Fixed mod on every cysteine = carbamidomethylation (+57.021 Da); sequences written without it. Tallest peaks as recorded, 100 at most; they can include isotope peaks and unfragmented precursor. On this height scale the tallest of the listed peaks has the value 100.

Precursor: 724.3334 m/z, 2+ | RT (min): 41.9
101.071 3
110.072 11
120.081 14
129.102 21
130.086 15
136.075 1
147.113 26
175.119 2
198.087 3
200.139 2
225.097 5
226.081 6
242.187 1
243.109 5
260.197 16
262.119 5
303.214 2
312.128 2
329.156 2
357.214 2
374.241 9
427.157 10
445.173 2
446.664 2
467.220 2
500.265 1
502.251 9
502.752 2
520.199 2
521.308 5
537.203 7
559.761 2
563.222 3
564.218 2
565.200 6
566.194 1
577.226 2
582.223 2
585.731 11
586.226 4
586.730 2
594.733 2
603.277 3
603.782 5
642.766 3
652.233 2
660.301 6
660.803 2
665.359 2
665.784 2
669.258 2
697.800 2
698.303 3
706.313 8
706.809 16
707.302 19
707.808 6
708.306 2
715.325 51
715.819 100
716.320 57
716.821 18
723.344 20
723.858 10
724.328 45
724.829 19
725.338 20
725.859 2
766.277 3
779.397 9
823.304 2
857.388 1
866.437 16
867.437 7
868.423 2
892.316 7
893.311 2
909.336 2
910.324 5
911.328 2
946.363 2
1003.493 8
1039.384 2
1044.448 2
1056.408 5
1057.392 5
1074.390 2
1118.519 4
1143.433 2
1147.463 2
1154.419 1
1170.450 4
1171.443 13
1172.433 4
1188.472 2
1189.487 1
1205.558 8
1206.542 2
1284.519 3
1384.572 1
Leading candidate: QNSDHSNGSFNLK
Conf.: near certain
Monoisotopic mass: 1446.6488 Da | Error: +2.4 ppm | Backbone bonds with an ion: 11 of 12 | From protein: Transcription initiation factor IIE subunit beta (GTF2E2, P29084) | Location: 53-65 | Measured neutral mass: 1446.652 Da | Residues whose order the peaks leave open: G8-S9
Peak labels: precursor-NH3^2 (715.819), precursor-NH3^2 iso1 (716.320), precursor-H2O^2 (715.325), precursor^2 (724.328), y1 (147.113), y1-H2O (129.102), precursor^2 iso1 (724.829), precursor-NH3^2 iso2 (716.821), y8 (866.437), y2 (260.197), y1-NH3 (130.086), immonium F (120.081), b11-NH3 (1171.443), b11-H2O^2 (585.731), immonium H (110.072), b4-H2O (427.157), y7 (779.397), y3 (374.241), y9^2 (502.251), y11 (1205.558), y9 (1003.493), y8 iso1 (867.437), y12^2 (660.301), b2-NH3 (226.081), b5-NH3 (565.200), y4 (521.308), b10-NH3 (1057.392), b9-NH3 (910.324), b10-H2O (1056.408), b2 (243.109), b2-H2O (225.097), internal-FN (262.119), b11-NH3^2 (586.226), b11-H2O (1170.450), y10 (1118.519), b7-NH3 (766.277), a1 (101.071), b12-NH3 (1284.519), b12-NH3^2 (642.766), y11^2 (603.277), y6 (665.359), b11 (1188.472), y12^2 iso1 (660.803), b8-NH3 (823.304), y10^2 (559.761), y3-NH3 (357.214), b3-H2O (312.128), b9-NH3 iso1 (911.328), b11^2 (594.733), b6-NH3 (652.233), b5-H2O (564.218), b5 (582.223), b9-H2O (909.336), y9^2 iso1 (502.752), b4 (445.173), b11-NH3^2 iso1 (586.730), b6 (669.258), y2-H2O (242.187)

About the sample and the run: This sample is of Homo sapiens origin. Sample conditions: material: cell line; strain: TOV112DR. The digestion used trypsin. For these spectra the fragmentation method was HCD.